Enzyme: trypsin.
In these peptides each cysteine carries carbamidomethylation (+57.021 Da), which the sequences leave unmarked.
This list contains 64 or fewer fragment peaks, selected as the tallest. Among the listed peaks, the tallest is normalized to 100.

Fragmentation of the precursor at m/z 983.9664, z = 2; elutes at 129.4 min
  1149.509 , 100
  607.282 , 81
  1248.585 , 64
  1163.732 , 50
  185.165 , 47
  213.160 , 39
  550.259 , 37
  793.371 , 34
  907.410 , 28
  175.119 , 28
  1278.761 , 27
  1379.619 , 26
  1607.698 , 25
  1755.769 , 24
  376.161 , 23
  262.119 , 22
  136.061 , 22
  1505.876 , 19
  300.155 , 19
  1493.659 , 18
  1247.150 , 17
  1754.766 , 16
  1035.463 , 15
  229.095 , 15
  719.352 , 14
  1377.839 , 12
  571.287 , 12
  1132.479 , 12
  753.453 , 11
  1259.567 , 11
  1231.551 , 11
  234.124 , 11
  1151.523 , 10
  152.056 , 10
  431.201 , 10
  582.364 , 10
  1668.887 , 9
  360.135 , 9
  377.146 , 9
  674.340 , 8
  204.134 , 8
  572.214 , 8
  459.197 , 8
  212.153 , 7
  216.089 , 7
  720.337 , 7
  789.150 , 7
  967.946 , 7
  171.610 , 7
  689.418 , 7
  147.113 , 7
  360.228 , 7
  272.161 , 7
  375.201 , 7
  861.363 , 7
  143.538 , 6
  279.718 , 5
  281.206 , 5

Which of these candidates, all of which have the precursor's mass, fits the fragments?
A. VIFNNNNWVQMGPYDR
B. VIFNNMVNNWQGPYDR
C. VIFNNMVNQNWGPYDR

VIFNNMVNQNWGPYDR, listed as C. Ion types: b and y; matched: 10 for A, 13 for B and 15 for C.

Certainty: 0.99
Fragment matches:
- 175.12: y1
- 185.17: a2
- 213.16: b2
- 229.10: NN internal
- 234.12: FN-CO internal
- 262.12: FN internal
- 360.14: NNM internal
- 360.23: b3
- 375.20: IFN internal
- 376.16: FNN internal
- 550.26: y4
- 571.29: b5-NH3
- 607.28: y5
- 719.35: b6
- 793.37: y6
- 907.41: y7
- 1035.46: y8
- 1132.48: y9-NH3
- 1149.51: y9
- 1231.55: y10-NH3
- 1248.59: y10
- 1379.62: y11
- 1493.66: y12
- 1607.70: y13
- 1754.77: y14
- 1755.77: y14 M+1
Apparently also in the isolation window: DALYGAVDPNAIRPLVVGK, 2+, precursor 984.55. Ions: y1 147.11, y2 204.13, b3 300.16, y11 1163.73, y12 1278.76, y15 1505.88